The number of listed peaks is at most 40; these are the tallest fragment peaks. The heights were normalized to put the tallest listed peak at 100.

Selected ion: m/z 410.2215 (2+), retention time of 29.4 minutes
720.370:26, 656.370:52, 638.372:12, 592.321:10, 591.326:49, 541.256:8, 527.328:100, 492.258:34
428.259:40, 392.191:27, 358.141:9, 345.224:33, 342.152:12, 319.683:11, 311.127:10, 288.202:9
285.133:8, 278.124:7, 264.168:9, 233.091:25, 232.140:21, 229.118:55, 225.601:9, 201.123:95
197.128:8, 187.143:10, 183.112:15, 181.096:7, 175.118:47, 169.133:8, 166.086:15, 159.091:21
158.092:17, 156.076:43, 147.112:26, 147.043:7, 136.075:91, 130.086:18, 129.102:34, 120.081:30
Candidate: VEVM(ox)LGR 0.99
Modifications: oxidation on M4; Elemental formula: C34H62N10O11S; Precursor error: -4.4 ppm; Explained intensity: 53%; Backbone bonds with an ion: 6 of 6; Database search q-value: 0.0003; Taxon: Mus musculus; Precursor neutral mass: 818.428 Da
What each peak is: y1 (175.118), y2 (232.140), y3 (345.224), y4 (492.258), y5 (591.326), y6 (720.370), b2 (229.118), y1-NH3 (158.092), y4-CH4SO (428.259), y5-CH4SO (527.328), y6-CH4SO (656.370), a2 (201.123)

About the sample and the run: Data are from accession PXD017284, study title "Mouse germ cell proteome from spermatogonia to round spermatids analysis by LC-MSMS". Origin (species): Mus musculus. Digestion protease: trypsin. Instrument: Q Exactive HF; fragmentation: HCD.